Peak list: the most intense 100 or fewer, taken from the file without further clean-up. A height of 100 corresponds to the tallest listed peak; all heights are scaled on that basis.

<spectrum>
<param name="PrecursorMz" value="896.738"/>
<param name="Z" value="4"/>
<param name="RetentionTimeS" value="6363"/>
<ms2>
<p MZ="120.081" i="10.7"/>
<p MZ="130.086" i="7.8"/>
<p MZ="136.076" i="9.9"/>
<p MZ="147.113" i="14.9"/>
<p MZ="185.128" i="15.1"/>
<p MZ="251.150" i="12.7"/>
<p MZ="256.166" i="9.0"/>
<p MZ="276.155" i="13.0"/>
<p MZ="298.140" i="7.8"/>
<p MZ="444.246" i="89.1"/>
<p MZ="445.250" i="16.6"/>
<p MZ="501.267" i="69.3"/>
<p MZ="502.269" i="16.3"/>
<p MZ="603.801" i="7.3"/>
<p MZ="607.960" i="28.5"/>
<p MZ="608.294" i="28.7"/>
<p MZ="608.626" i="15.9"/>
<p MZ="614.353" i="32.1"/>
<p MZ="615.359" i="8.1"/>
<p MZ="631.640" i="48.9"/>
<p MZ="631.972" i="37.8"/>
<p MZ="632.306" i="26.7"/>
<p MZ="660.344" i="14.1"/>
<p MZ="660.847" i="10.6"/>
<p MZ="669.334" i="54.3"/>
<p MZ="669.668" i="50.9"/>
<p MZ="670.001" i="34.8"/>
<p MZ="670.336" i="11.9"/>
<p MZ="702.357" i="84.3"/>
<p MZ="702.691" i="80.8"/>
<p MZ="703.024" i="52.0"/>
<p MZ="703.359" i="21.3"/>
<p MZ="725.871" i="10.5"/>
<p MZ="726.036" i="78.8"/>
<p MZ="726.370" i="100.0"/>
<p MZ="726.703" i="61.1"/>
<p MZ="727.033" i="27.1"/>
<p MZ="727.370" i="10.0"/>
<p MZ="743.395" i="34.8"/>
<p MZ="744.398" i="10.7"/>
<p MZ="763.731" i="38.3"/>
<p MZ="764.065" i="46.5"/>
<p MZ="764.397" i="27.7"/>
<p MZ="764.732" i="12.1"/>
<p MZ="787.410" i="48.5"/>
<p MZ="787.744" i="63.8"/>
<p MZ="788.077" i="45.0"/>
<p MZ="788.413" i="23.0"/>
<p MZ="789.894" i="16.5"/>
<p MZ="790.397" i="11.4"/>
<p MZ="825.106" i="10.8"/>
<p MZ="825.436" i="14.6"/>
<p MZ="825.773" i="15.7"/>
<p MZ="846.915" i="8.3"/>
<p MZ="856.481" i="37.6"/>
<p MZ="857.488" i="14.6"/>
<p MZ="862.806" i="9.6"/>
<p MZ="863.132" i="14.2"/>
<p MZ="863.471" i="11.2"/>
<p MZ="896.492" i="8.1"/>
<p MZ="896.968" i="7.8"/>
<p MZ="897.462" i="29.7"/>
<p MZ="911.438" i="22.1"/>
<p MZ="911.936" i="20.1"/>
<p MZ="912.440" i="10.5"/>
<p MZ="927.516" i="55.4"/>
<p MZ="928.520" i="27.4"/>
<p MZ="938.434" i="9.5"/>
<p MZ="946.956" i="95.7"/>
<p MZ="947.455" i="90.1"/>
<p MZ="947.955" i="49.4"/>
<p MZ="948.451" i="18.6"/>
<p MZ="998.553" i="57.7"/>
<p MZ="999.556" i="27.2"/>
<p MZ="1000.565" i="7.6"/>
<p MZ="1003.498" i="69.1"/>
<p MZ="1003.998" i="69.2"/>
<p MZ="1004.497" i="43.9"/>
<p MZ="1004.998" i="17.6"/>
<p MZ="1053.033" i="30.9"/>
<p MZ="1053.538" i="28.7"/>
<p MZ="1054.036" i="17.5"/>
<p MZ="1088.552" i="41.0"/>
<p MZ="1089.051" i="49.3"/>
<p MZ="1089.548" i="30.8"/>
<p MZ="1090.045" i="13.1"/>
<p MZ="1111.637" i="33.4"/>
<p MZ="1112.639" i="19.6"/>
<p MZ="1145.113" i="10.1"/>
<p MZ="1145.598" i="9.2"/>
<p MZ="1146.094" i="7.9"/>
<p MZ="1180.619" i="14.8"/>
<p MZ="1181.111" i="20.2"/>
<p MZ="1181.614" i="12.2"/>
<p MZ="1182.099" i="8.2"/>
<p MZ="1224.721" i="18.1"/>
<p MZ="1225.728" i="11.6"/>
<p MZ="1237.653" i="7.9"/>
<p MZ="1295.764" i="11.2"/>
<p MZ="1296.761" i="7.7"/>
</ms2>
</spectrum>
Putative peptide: HLVTMATSEHVIMQNEALVALALIAALELGPAEK, 0.99
Elemental formula: C159H267N41O48S2 | Intensity explained: 95% | Backbone bonds with an ion: 23 of 33 | Source protein: Rap1 GTPase-GDP dissociation stimulator 1 (Rap1gds1, E9Q912)
Explained peaks: 130.086 is y1-NH3 | 147.113 is y1 | 185.128 is int. AL | 251.150 is b2 | 256.166 is int. ALA | 276.155 is y2 | 298.140 is int. PAE | 444.246 is y4 | 445.250 is int. LVTM | 501.267 is y5 | 502.269 is y5 M+1 | 603.801 is b11++ | 607.960 is b16+++ | 608.294 is b16+++ M+1 | 608.626 is b16+++ M+2 | 614.353 is y6 | 615.359 is y6 M+1 | 631.640 is b17+++ | 631.972 is b17+++ M+1 | 632.306 is b17+++ M+2 | 660.344 is b12++ | 660.847 is b12++ M+1 | 669.334 is b18+++ | 669.668 is b18+++ M+1 | 670.001 is b18+++ M+2 | 670.336 is b18+++ M+3 | 702.357 is b19+++ | 702.691 is b19+++ M+1 | 703.024 is b19+++ M+2 | 703.359 is b19+++ M+3 | 725.871 is b13++ | 726.036 is b20+++ | 726.370 is b20+++ M+1 | 726.703 is b20+++ M+2 | 727.033 is b20+++ M+3 | 743.395 is y7 | 744.398 is y7 M+1 | 763.731 is b21+++ | 764.065 is b21+++ M+1 | 764.397 is b21+++ M+2 | 764.732 is b21+++ M+3 | 787.410 is b22+++ | 787.744 is b22+++ M+1 | 788.077 is b22+++ M+2 | 788.413 is b22+++ M+3 | 789.894 is b14++ | 790.397 is b14++ M+1 | 825.106 is b23+++ | 825.436 is b23+++ M+1 | 825.773 is b23+++ M+2 | 846.915 is b15++ | 856.481 is y8 | 857.488 is y8 M+1 | 862.806 is b24+++ | 911.438 is b16++ | 911.936 is b16++ M+1 | 912.440 is b16++ M+2 | 927.516 is y9 | 928.520 is y9 M+1 | 938.434 is b17-NH3++ | 946.956 is b17++ | 947.455 is b17++ M+1 | 947.955 is b17++ M+2 | 948.451 is b17++ M+3 | 998.553 is y10 | 999.556 is y10 M+1 | 1000.565 is y10 M+2 | 1003.498 is b18++ | 1003.998 is b18++ M+1 | 1004.497 is b18++ M+2 | 1004.998 is b18++ M+3 | 1053.033 is b19++ | 1053.538 is b19++ M+1 | 1054.036 is b19++ M+2 | 1088.552 is b20++ | 1089.051 is b20++ M+1 | 1089.548 is b20++ M+2 | 1090.045 is b20++ M+3 | 1111.637 is y11 | 1112.639 is y11 M+1 | 1180.619 is b22++ | 1181.111 is b22++ M+1 | 1181.614 is b22++ M+2 | 1224.721 is y12 | 1225.728 is y12 M+1 | 1295.764 is y13 | 1296.761 is y13 M+1

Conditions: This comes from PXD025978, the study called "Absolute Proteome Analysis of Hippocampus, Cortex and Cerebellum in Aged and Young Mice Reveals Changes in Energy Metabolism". Taxon: Mus musculus. Experimental condition: strain: C57BL/10J; extract: SDS lysate, MED FASP LysC and trypsin digest. The protein sample was treated with trypsin for digestion. Instrument = Q Exactive HF; fragmentation = HCD.